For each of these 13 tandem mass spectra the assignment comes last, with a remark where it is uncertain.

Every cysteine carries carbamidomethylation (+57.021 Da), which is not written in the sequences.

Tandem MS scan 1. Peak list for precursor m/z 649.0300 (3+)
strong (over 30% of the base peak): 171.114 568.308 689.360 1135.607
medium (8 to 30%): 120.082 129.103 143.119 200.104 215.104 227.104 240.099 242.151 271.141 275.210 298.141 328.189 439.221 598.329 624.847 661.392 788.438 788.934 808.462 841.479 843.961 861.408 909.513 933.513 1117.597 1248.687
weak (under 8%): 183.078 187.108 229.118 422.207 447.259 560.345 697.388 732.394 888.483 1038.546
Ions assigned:
y2 275.210
y4 447.259
y5 560.345
y6 661.392
y7 808.462
y8 909.513
y9 1038.546
y10 1135.607
y10^2 568.308
y11 1248.687
y11^2 624.847
y14^2 788.438
b2 171.114
b3 242.151
b6 598.329
b7 697.388
y1-H2O 129.103
y3-NH3^2 187.108
y10-H2O 1117.597
y15-NH3^2 843.961
a2 143.119
int. AQ 200.104
int. DV 215.104
int. PE 227.104
int. LD 229.118
int. AAQ 271.141
int. LDV 328.189
int. PETFTL 689.360
Imm-F 120.082
y14^2 iso1 788.934
Best match: VAAQLDVLPETFTLGDKK (confidence 99%)
Explained intensity: 87% | Backbone bonds with an ion: 13 of 17 | Source protein: Receptor-type tyrosine-protein phosphatase F (PTPRF, P10586) | Species: Homo sapiens

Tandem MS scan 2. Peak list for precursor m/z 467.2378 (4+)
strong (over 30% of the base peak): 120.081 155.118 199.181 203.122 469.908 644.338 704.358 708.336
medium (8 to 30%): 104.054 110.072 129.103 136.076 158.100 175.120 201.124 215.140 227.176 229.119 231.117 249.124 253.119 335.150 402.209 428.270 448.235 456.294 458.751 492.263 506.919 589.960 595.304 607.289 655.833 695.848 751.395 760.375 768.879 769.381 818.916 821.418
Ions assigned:
y1 175.120
y2 335.150
y3 448.235
y4 595.304
y6 751.395
y10^2 655.833
y11^2 704.358
y11^3 469.908
y12^2 768.879
b2 231.117
y11-NH3^2 695.848
a2 203.122
int. VE-CO 201.124
int. VE 229.119
Imm-M 104.054
Imm-H 110.072
Imm-F 120.081
y12^2 iso1 769.381
Best match: VMVEPHRHEGVFICR (confidence 99%)
Explained intensity: 49% | Backbone bonds with an ion: 9 of 14 | Source protein: rRNA 2'-O-methyltransferase fibrillarin (FBL, P22087) | Species: Homo sapiens

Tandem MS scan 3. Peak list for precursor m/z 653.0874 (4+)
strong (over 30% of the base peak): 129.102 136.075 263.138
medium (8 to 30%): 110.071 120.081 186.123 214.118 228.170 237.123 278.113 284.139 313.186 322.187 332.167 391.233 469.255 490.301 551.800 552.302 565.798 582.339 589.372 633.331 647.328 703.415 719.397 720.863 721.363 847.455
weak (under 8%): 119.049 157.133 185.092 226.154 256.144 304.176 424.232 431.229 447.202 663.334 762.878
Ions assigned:
y2 263.138
y3 391.233
y4 490.301
y5 589.372
y6 703.415
b3 322.187
b4 469.255
b5 582.339
b6 719.397
b7 847.455
b7^2 424.232
b9^2 565.798
b10^2 647.328
b11^2 720.863
b3-H2O 304.176
b12-NH3^2 762.878
a2 157.133
int. NV-CO 186.123
int. NV 214.118
int. KP 226.154
int. VK 228.170
int. PW-CO 256.144
int. YN 278.113
int. PW 284.139
int. NVV 313.186
int. PWY 447.202
Imm-H 110.071
Imm-F 120.081
Imm-Y 136.075
b11^2 iso1 721.363
Best match: AIHFIHQPWYFTTTYNVVKPF (confidence 99%)
Explained intensity: 82% | Backbone bonds with an ion: 13 of 20 | Source protein: Retinaldehyde-binding protein 1 (RLBP1, P12271) | Species: Homo sapiens

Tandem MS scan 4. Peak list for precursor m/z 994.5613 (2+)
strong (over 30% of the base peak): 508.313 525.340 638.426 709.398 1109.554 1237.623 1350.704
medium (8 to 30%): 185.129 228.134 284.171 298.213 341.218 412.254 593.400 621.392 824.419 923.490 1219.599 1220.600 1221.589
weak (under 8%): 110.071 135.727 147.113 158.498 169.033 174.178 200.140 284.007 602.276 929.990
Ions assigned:
y1 147.113
y2 284.171
y6 709.398
y7 824.419
y8 923.490
y10 1109.554
y11 1237.623
y12 1350.704
b2 185.129
b3 298.213
b5 525.340
b6 638.426
y11-H2O 1219.599
y11-NH3 1220.600
b5-NH3 508.313
b6-NH3 621.392
int. LN-CO 200.140
int. LN 228.134
int. ILN 341.218
int. AILN 412.254
Imm-H 110.071
Best match: IAILNIIQGEVDPTQVHK (confidence 99%)
Explained intensity: 91% | Backbone bonds with an ion: 11 of 17

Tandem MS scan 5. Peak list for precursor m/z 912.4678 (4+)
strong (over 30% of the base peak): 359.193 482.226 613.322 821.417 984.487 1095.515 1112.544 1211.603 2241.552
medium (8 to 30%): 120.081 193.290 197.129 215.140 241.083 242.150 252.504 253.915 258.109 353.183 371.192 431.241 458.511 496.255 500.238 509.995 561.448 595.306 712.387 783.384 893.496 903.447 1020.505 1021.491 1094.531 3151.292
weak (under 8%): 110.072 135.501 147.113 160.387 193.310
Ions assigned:
y1 147.113
y3 359.193
y4 496.255
y7 821.417
y8 984.487
y9 1112.544
y10 1211.603
y9-H2O 1094.531
y9-NH3 1095.515
int. PV 197.129
int. LQ 242.150
int. QE 258.109
int. ELQ-H2O 353.183
int. ELQ 371.192
int. ELQE 500.238
Imm-H 110.072
Best match: PQVTWEDIGGLEDVKRELQELVQYPVEHPDK (confidence 55%)

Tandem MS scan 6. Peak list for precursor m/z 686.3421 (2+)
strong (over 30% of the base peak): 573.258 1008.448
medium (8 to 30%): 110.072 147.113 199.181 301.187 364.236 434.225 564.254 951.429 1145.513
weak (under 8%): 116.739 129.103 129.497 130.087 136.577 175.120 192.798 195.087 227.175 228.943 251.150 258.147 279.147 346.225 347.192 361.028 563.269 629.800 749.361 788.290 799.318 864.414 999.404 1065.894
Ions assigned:
y1 147.113
y3 347.192
y4 434.225
y5 563.269
y7 749.361
y9 951.429
y10 1008.448
y11 1145.513
y11^2 573.258
y12^2 629.800
b2 227.175
b3 364.236
y1-H2O 129.103
y1-NH3 130.087
y2-H2O 258.147
y11-H2O^2 564.254
b3-H2O 346.225
a2 199.181
int. HG 195.087
int. IH 251.150
Imm-H 110.072
Best match: IIHGSDSVESAEK (confidence 99%)
Explained intensity: 88% | Backbone bonds with an ion: 9 of 12 | Source protein: Nucleoside diphosphate kinase A (NME1, P15531) | Species: Homo sapiens

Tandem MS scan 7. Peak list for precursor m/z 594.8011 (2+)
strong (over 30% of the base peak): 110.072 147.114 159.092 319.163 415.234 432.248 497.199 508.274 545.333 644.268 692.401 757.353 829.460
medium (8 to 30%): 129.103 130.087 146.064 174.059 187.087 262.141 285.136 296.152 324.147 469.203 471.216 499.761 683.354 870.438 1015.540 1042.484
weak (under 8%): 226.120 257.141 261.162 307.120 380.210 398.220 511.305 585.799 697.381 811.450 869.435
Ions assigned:
y1 147.114
y2 262.141
y3 319.163
y4 432.248
y5 545.333
y6 692.401
y7 829.460
y7^2 415.234
y8 1015.540
y8^2 508.274
b1 174.059
b3 497.199
b4 644.268
b5 757.353
b6 870.438
b8 1042.484
y1-H2O 129.103
y1-NH3 130.087
y7-H2O 811.450
y8-NH3^2 499.761
a1 146.064
a3 469.203
p-H2O^2 585.799
int. HF-CO 257.141
int. FL 261.162
int. HF 285.136
int. WH-CO 296.152
int. WH 324.147
int. HFL 398.220
int. WHF 471.216
int. HFLL 511.305
Imm-H 110.072
Imm-W 159.092
Best match: (+42.01)-MWHFLLGDK (confidence 99%)
Explained intensity: 95% | Backbone bonds with an ion: 8 of 8 | Source protein: NADH dehydrogenase [ubiquinone] 1 alpha subcomplex subunit 10, mitochondrial (NDUFA10, O95299) | Species: Homo sapiens

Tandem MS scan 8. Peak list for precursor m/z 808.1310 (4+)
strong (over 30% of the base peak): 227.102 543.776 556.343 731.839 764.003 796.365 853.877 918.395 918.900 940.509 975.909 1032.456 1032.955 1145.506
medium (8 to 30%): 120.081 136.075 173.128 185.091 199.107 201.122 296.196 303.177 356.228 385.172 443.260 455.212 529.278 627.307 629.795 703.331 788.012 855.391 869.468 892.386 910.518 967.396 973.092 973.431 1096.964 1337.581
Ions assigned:
y2 303.177
y4 529.278
y8^2 543.776
y10^2 629.795
y11^2 703.331
y12^2 731.839
y13^2 796.365
y14^2 853.877
y15^2 918.395
y16^2 975.909
y17^2 1032.456
y18^2 1096.964
y19^2 1145.506
y19^3 764.003
y23^2 1337.581
y16-NH3^2 967.396
b3-H2O 296.196
int. LS-CO 173.128
int. PS 185.091
int. PE-CO 199.107
int. LS 201.122
int. PE 227.102
int. PSEA 385.172
int. PELD 455.212
Imm-F 120.081
y15^2 iso1 918.900
y17^2 iso1 1032.955
Best match: LLSLKPSEAPELDEDEGFGDWSQRPEQR via the M+1 peak (confidence 90%)
Explained intensity: 79% | Backbone bonds with an ion: 14 of 27 | Source protein: Lymphocyte-specific protein 1 (LSP1, P33241) | Species: Homo sapiens

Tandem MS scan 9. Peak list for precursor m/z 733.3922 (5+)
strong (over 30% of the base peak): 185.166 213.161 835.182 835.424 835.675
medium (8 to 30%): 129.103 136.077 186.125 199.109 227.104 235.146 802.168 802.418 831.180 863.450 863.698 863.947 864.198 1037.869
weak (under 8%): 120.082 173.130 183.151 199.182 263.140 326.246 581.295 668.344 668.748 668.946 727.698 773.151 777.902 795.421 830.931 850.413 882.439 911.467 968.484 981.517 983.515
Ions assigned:
y5 581.295
y16^2 968.484
y26^3 983.515
y27^3 1037.869
y29^5 668.344
b2 213.161
b3 326.246
a2 185.166
Imm-F 120.082
Imm-Y 136.077
Best match: VLLPEYGGTKVVLDDKDYFLFRDGDILGKYVD (confidence 60%)

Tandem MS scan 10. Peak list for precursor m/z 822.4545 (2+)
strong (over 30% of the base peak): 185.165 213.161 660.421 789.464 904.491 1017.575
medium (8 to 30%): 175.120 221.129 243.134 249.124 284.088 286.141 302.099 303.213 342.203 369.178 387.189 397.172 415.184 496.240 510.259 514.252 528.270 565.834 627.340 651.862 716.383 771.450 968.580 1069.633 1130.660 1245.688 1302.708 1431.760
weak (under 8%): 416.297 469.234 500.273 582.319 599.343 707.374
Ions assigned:
y1 175.120
y2 303.213
y3 416.297
y5 660.421
y6 789.464
y7 904.491
y8 1017.575
y9 1130.660
y9^2 565.834
y10 1245.688
y11 1302.708
y11^2 651.862
y12 1431.760
y12^2 716.383
b2 213.161
b3 342.203
b5 514.252
b6 627.340
y6-H2O 771.450
y12-H2O^2 707.374
b5-H2O 496.240
a2 185.165
a6 599.343
int. LE 243.134
int. EGD-H2O 284.088
int. GDI 286.141
int. EGD 302.099
int. LEGD 415.184
Best match: VLEGDILDEPFLKR (confidence 99%)
Explained intensity: 87% | Backbone bonds with an ion: 11 of 13

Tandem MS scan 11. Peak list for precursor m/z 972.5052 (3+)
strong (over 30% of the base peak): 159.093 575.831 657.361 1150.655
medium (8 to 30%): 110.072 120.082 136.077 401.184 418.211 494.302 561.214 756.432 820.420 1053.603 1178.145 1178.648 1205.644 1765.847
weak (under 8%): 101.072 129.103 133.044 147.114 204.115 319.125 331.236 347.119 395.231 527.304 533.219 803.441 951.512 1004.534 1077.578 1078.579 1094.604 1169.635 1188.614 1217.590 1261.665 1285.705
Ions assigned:
y1 147.114
y3 331.236
y7 657.361
y8 756.432
y11 1053.603
y11^2 527.304
y12 1150.655
y12^2 575.831
y23^2 1178.145
b3 401.184
b4 561.214
b15 1765.847
y1-H2O 129.103
y23-NH3^2 1169.635
a4 533.219
int. WC-CO 319.125
int. WC 347.119
int. PPTV 395.231
int. PPTVV 494.302
Imm-Q 101.072
Imm-F 120.082
Imm-C(cam) 133.044
Imm-Y 136.077
Imm-W 159.093
y23^2 iso1 1178.648
Best match: VDWCPTGFKVGINYQPPTVVPGGDLAK (confidence 90%)
Explained intensity: 81% | Backbone bonds with an ion: 8 of 26

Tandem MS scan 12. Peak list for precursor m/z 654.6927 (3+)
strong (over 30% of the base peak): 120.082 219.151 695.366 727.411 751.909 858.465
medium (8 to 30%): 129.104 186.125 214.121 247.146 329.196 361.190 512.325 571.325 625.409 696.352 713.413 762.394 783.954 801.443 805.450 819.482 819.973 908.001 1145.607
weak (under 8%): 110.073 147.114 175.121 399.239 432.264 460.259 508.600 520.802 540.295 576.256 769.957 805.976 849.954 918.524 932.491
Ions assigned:
y11^2 520.802
y14^2 695.366
y15^2 751.909
y16^2 801.443
y17^2 858.465
b2 247.146
b3 361.190
b4 460.259
b18^2 908.001
y17-NH3^2 849.954
a2 219.151
a4 432.264
int. GK 186.125
int. VN 214.121
Imm-F 120.082
Best match: FVNVLGYERAPVIGGGGKQ(+0.98) (confidence 90%)
Explained intensity: 61% | Backbone bonds with an ion: 6 of 18 | Source protein: Centrosomal protein of 76 kDa (CEP76, Q8TAP6) | Species: Homo sapiens

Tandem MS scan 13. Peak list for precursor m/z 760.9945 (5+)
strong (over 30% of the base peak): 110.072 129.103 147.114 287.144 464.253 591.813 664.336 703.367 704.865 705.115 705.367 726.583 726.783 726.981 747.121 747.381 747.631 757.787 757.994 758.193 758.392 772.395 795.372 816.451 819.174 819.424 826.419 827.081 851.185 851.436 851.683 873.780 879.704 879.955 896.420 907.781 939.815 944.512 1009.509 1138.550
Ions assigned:
y1 147.114
y6 703.367
y7 816.451
y8 944.512
y10^2 591.813
y22^3 826.419
b2 287.144
b6 772.395
b24^3 873.780
y1-H2O 129.103
y13-H2O^2 747.381
Imm-H 110.072
Best match: (+42.01)-MLLEKDVNPGGKEETPGQRPAVTETHQLAELNEK (confidence 60%)

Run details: The origin of the sample is Homo sapiens. How were the ions fragmented? By HCD.